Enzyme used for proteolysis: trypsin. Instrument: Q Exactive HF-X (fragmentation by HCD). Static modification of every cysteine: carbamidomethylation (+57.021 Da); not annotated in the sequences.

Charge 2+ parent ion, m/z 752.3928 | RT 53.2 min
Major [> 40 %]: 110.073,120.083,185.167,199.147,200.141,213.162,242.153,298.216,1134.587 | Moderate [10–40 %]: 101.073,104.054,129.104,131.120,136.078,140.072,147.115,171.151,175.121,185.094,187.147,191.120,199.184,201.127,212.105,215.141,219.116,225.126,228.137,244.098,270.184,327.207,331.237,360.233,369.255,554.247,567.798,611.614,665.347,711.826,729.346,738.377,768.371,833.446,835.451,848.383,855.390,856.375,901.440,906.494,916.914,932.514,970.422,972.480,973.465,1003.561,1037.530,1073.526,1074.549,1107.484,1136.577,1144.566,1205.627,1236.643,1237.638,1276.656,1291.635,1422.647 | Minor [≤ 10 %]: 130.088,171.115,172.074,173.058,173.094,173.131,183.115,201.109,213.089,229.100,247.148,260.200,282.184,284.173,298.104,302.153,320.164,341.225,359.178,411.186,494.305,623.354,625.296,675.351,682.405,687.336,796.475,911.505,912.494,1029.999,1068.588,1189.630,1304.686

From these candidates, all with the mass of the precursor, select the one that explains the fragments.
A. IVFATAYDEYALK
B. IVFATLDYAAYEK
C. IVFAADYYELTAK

A, namely IVFATAYDEYALK. How many b and y ions does each candidate match? 12 for A, 7 for B and 6 for C.

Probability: 0.90
Labelled peaks: imm F at 120.083 | y1-H2O at 129.104 | y1-NH3 at 130.088 | imm Y at 136.078 | y1 at 147.115 | a2 at 185.167 | b2 at 213.162 | y2 at 260.200 | int(FAT-H2O) at 302.153 | int(FAT) at 320.164 | y3 at 331.237 | b3 at 360.233 | y4 at 494.305 | y6 at 738.377 | y7 at 901.440 | y8 at 972.480 | y9 at 1073.526 | y10 at 1144.566 | y11 at 1291.635